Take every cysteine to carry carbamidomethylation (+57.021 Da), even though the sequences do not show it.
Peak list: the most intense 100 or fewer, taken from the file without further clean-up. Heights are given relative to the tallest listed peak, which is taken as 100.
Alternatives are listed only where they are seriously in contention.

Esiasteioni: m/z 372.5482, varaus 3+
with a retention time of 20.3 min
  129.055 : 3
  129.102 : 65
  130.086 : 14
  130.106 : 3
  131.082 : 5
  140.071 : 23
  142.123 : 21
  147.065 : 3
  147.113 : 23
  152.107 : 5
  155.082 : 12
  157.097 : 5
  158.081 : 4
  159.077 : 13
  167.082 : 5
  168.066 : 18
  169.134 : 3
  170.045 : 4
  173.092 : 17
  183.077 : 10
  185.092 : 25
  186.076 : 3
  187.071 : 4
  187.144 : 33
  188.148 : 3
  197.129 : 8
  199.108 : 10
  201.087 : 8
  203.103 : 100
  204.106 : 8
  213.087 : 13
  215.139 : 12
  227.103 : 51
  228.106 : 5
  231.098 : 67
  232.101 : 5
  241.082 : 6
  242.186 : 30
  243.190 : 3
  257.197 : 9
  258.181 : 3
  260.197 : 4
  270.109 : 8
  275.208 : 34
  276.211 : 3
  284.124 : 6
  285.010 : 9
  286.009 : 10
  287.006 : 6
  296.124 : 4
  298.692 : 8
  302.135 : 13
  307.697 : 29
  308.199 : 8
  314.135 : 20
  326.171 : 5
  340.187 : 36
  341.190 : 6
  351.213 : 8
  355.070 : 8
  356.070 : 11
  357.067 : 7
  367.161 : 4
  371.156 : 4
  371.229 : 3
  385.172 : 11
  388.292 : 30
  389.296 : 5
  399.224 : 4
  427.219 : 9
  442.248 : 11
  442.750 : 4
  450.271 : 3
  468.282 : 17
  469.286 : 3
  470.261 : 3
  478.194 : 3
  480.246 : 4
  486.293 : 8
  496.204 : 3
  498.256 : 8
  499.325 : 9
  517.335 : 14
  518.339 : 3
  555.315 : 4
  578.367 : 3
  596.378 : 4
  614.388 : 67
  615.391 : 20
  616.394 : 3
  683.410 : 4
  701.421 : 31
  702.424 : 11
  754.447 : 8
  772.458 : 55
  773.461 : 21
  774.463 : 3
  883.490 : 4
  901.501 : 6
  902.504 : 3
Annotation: y1-18 = 129.10; y1-17 = 130.09; y1-18+i = 130.11; y1 = 147.11; a2 = 187.14; a2+i = 188.15; b2-18 = 197.13; b2 = 215.14; y2-18 = 257.20; y2-17 = 258.18; y2 = 275.21; y2+i = 276.21; internal-TEA-18 = 284.12; internal-SPE-18 = 296.12; y5-18^2 = 298.69; internal-TEA = 302.14; y5^2 = 307.70; y5^2+i = 308.20; internal-SPE = 314.14; b3-18 = 326.17; internal-PEL = 340.19; internal-PEL+i = 341.19; y6^2 = 351.21; internal-ELK = 371.23; internal-EASP = 385.17; y3 = 388.29; y3+i = 389.30; internal-SPEL = 427.22; y8-18^2 = 442.25; y8-18^2+i = 442.75; internal-PELK = 468.28; internal-PELK+i = 469.29; y4-18 = 499.33; y4 = 517.34; y4+i = 518.34; y5-18 = 596.38; y5 = 614.39; y5+i = 615.39; y5+2i = 616.39; y6-18 = 683.41; y6 = 701.42; y6+i = 702.42; y7-18 = 754.45; y7 = 772.46; y7+i = 773.46; y7+2i = 774.46; y8-18 = 883.49; y8 = 901.50; y8+i = 902.50
Suggested sequence: ITEASPELKK (almost certain, 99%)
Monoisotopic mass: 1114.6234 Da
Matched intensity: 54%
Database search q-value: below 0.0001
Neutral mass: 1114.623 Da
Order not fixed by the main ion series: I1-T2

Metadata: The study covers Sulfurospirillum multivorans and Sulfurospirillum cavolei NBRC 109482. Recorded for this sample: material: cells; extract: crude extract, short SDS gel cleanup. Proteolytic enzyme: trypsin. The peptide ions were fragmented by HCD; the mass spectrometer was Orbitrap Fusion.